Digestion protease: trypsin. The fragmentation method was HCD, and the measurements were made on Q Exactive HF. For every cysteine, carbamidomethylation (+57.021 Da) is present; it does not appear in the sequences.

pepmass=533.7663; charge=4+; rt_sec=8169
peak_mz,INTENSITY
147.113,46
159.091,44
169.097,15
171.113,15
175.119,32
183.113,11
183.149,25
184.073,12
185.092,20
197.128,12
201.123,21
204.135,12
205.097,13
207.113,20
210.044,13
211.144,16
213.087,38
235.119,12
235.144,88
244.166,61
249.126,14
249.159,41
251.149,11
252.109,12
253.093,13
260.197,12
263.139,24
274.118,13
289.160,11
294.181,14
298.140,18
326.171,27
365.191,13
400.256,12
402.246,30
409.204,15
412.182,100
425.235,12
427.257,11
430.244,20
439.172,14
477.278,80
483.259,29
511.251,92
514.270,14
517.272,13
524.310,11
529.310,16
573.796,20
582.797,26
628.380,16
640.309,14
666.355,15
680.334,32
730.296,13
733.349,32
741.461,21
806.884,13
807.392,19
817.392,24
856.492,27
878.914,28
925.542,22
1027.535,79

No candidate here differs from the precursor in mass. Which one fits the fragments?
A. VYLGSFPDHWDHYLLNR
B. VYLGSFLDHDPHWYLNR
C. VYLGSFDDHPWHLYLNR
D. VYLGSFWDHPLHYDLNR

(D)

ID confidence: 99%
What each peak is: 235.14 [a2] | 1027.54 [y8] | 159.09 [imm. W] | 680.33 [y5] | 175.12 [y1] | 733.35 [y11^2] | 402.25 [y3] | 878.91 [y14^2] | 582.80 [y9^2] | 817.39 [y6] | 263.14 [b2] | 573.80 [y9-H2O^2] | 807.39 [y12^2+i] | 409.20 [y6^2] | 514.27 [y8^2] | 640.31 [y10^2] | 439.17 [internal-WDH] | 806.88 [y12^2] | 517.27 [y4] | 289.16 [y2]
Probably co-isolated: LPDIVVWPK (2+), giving 147.11 [y1] | 211.14 [b2] | 244.17 [y2] | 326.17 [b3] | 430.24 [y3] | 529.31 [y4] | 628.38 [y5] | 741.46 [y6] | 856.49 [y7]